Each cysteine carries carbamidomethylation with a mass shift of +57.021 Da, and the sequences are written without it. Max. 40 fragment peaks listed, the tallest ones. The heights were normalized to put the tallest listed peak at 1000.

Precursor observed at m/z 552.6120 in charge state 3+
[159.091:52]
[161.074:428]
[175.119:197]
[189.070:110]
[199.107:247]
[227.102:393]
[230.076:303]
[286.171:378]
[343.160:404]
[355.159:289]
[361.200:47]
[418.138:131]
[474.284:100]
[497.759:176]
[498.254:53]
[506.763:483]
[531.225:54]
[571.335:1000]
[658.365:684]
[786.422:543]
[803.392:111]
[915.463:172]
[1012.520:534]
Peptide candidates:
1. GMNDILPEQSPLWR (99%)
Share of listed intensity explained: 98%
Bond coverage: 11 of 13
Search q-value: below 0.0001
Observed mass: 1654.814 Da
Order not fixed by the main ion series: G1-M2, N3-D4
Fragment ions: 159.091 imm(W); 161.074 a2+; 175.119 y1+; 189.070 b2+; 199.107 int(PE-CO); 227.102 int(PE); 230.076 int(ND); 286.171 y4++; 343.160 int(NDI); 355.159 int(PEQ); 361.200 y2+; 418.138 b4+; 474.284 y3+; 497.759 y8-H2O++; 498.254 y8-NH3++; 506.763 y8++; 531.225 b5+; 571.335 y4+; 658.365 y5+; 786.422 y6+; 915.463 y7+; 1012.520 y8+

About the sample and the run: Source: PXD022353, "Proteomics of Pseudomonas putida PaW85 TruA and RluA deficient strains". The biological source of the sample is Pseudomonas putida KT2440. Proteolysis: trypsin. What were the spectra measured on? LTQ Orbitrap XL.